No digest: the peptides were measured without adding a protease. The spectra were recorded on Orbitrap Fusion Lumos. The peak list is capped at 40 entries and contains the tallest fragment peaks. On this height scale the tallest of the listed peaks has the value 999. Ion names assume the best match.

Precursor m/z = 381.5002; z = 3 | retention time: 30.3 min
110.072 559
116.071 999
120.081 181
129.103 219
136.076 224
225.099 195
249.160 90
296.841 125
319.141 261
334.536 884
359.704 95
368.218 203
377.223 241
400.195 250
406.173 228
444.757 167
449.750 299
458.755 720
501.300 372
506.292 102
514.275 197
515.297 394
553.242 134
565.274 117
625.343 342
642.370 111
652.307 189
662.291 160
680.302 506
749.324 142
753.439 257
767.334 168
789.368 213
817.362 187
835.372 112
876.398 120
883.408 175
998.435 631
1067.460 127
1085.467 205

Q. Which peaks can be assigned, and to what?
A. {"319.141": "y_2", "406.173": "y_3", "553.242": "y_4", "883.408": "y_7", "998.435": "y_8", "1085.467": "y_9", "1067.460": "y_9-H2O", "110.072": "immonium H", "120.081": "immonium F", "136.076": "immonium Y"}

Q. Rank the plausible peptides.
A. {"GSDRSSFSHY": "confident, 99%"}

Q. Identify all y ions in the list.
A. y2, y3, y4, y7, y8 and y9.